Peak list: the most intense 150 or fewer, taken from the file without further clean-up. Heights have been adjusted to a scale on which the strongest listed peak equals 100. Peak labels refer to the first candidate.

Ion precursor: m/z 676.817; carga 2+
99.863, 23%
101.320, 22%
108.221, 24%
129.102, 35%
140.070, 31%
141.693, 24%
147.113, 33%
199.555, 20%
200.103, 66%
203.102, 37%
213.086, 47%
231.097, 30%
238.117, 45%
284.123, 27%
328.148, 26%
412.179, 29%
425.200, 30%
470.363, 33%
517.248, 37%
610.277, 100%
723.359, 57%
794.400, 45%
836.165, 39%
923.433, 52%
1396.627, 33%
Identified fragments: y_1+ +K 147.113; y_3+ +YD 425.200; y_5+ +GQ 610.277; y_6+ +I 723.359; y_7+ +A 794.400; y_8+ +E 923.433; b_2+ +ET 231.097; y_1-H2O+ 129.102; y_9-H2O++ 517.248; b_2-H2O+ 213.086; b_3-H2O+ 284.123; b_4-H2O+ 412.179; a_2+ 203.102; internal-AQ 200.103
Shortlist:
- ETAQEAIGQYDK - 99%
PTMs: none | Formula: C57H89N15O23 | Calculated mass: 1351.6256 Da | Intensity explained: 66% | Bonds covered: 7 of 11 | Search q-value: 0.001 | Organism: Nitrospira moscoviensis

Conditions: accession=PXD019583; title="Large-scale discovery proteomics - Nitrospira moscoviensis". Sampled organism(s): Nitrospira moscoviensis. Protease for the digest: trypsin. Instrument | Q Exactive.